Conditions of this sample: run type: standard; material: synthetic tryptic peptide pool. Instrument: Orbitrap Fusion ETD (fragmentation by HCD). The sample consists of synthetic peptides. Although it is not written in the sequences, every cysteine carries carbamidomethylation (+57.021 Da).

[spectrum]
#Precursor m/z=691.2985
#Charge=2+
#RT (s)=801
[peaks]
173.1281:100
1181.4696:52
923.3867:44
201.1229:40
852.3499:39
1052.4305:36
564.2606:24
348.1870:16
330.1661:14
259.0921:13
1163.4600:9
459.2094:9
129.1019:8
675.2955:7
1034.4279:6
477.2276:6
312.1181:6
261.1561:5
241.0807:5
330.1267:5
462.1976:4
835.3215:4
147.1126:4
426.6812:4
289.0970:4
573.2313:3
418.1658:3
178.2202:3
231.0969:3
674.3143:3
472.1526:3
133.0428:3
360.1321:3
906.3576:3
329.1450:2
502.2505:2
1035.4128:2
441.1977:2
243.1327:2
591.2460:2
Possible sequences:
#1 SIEEACQSESNK (firm)
Modified residues: only the fixed ones; Monoisotopic mass: 1380.5827 Da; Intensity explained: 96%; Cleavages seen: 9 of 11; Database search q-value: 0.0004; Measured neutral mass: 1380.582 Da; Specificity: one end was not made by the enzyme; Residues the ladder does not order: S1-I2, C6-Q7
Peaks accounted for: a2 (173.1281), y10 (1181.4696), y8 (923.3867), b2 (201.1229), y7 (852.3499), y9 (1052.4305), y5 (564.2606), y3 (348.1870), b3 (330.1661), internal EE (259.0921), y10-H2O (1163.4600), b4 (459.2094), y1-H2O (129.1019), y6-NH3 (675.2955), y4 (477.2276), internal EEA-H2O (312.1181), y2 (261.1561), internal EE-H2O (241.0807), internal EEA (330.1267), y8^2 (462.1976), y7-NH3 (835.3215), y1 (147.1126), y7^2 (426.6812), internal CQ (289.0970), y7-NH3^2 (418.1658), internal EE-CO (231.0969), y6-H2O (674.3143), imm C(cam) (133.0428), internal ACQ (360.1321), y8-NH3 (906.3576), y9-NH3 (1035.4128), b4-H2O (441.1977), internal IE (243.1327), y10^2 (591.2460)